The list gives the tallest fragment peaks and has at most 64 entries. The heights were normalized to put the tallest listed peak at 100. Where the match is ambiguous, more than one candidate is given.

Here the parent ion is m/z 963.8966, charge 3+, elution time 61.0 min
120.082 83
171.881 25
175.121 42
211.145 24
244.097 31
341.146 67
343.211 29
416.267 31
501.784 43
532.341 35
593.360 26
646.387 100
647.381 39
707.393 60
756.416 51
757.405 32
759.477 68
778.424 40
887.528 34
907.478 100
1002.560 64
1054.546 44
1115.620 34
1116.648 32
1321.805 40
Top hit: [TMTpro]-AVGNINELPENILLELFIHIPAR
Confidence in the match: good
Close rivals: n/a
Elemental formula: C127[13C]7H218N32[15N]2O36
Calculated monoisotopic mass: 2888.6449 Da
Precursor error: +8.0 ppm
Cleavages seen: 9 of 22
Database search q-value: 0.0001
Source protein: F-box only protein 44 (Fbxo44, Q8BK26)
Location: 2-24
Protein's organism: Mus musculus
Observed mass: 2888.668 Da
Marked peaks:
120.082 83 imm. F
171.881 25 ?
175.121 42 y1
211.145 24 internal LP
244.097 31 ?
341.146 67 internal PEN
343.211 29 y3
416.267 31 ?
501.784 43 ?
532.341 35 b3
593.360 26 y5
646.387 100 b4
647.381 39 ?
707.393 60 ?
756.416 51 ?
757.405 32 ?
759.477 68 b5
778.424 40 ?
887.528 34 ?
907.478 100 ?
1002.560 64 b7
1054.546 44 ?
1115.620 34 b8
1116.648 32 ?
1321.805 40 y11

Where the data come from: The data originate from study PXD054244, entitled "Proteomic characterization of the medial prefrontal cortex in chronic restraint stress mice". The biological material was derived from Mus musculus. Sample details: material: medial prefrontal cortex. The digesting enzyme was trypsin. Data acquired on Orbitrap Fusion Lumos.